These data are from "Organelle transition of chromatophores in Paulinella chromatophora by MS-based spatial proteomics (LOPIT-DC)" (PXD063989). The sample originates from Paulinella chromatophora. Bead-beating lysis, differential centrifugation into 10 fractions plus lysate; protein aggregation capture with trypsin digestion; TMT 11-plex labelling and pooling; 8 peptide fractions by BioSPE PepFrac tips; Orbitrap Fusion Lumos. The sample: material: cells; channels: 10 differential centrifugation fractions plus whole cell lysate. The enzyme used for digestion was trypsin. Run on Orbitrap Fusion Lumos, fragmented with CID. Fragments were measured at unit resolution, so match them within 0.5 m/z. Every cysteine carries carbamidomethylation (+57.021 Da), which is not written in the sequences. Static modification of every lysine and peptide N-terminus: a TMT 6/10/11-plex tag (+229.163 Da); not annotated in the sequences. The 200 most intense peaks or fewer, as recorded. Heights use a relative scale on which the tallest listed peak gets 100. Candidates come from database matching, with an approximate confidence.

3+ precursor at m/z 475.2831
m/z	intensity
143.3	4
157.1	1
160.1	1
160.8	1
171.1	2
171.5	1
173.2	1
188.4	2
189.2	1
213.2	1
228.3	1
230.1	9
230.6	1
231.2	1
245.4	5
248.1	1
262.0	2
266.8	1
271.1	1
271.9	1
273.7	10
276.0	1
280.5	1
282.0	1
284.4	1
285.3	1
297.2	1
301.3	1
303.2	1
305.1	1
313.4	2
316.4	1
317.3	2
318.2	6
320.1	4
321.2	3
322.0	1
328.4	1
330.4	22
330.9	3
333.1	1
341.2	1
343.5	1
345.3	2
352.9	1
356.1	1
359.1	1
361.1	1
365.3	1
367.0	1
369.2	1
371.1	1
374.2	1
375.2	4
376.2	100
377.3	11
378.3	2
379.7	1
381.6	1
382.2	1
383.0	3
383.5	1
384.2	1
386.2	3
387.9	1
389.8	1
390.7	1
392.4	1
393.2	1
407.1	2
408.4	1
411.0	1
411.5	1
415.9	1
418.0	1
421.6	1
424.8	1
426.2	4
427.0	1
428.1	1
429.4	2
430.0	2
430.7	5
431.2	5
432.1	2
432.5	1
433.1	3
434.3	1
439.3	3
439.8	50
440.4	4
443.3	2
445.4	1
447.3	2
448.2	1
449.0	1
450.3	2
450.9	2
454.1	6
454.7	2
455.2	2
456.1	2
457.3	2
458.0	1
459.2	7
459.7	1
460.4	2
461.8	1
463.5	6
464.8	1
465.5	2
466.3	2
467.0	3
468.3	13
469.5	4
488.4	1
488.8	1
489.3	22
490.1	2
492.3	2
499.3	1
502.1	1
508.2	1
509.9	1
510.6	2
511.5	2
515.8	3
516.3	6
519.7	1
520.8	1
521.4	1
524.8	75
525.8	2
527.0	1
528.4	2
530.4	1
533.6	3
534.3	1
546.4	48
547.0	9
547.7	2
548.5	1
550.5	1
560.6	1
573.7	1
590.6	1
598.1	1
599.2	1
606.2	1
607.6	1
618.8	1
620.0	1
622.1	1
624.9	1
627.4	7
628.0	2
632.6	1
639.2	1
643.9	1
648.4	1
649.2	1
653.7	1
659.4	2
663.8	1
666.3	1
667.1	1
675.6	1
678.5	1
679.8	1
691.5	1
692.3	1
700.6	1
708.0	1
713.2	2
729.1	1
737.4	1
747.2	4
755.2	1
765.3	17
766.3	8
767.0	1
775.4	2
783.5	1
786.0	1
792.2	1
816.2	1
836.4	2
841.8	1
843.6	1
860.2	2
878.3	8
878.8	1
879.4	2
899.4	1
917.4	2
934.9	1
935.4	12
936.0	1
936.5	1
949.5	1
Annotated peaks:
m/z 376.2: y1 +K
m/z 489.3: y2 +I
m/z 546.4: y3 +G
m/z 273.7: y3^2
m/z 439.8: b5^2
m/z 524.8: b7^2 +GI
m/z 528.4: y3-H2O
m/z 468.3: y6^2 or b6^2
m/z 935.4: b6 or y6
m/z 377.3: y1 iso1
Candidate: CVFLEGIK
Confidence in the match: weak, 55%
Alternatives: CVFELGIK - very weak, 20%
Two adjacent residues could be the other way round.